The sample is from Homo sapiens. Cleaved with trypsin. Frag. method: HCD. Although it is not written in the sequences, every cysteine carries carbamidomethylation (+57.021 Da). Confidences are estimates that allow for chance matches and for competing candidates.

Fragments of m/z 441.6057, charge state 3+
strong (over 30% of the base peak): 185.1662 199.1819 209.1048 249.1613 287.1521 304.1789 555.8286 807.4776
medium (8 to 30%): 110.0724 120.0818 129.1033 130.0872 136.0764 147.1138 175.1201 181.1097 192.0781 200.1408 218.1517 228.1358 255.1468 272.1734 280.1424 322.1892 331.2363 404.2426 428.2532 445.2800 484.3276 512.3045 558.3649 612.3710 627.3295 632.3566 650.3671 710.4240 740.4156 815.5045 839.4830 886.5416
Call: VIFRPPEIVPR [0.99]
Calculated mass: 1321.7870 Da
Bond coverage: 7 of 10
Source protein: Protocadherin-20 (PCDH20, Q8N6Y1)
Taxon: Homo sapiens
Precursor neutral mass: 1321.795 Da
Fragment assignments:
m/z 175.1201: y1
m/z 272.1734: y2
m/z 484.3276: y4
m/z 710.4240: y6
m/z 807.4776: y7
m/z 404.2426: y7++
m/z 555.8286: y9++
m/z 612.3710: y10++
m/z 839.4830: b7
m/z 255.1468: y2-NH3
m/z 185.1662: a2
m/z 120.0818: immonium F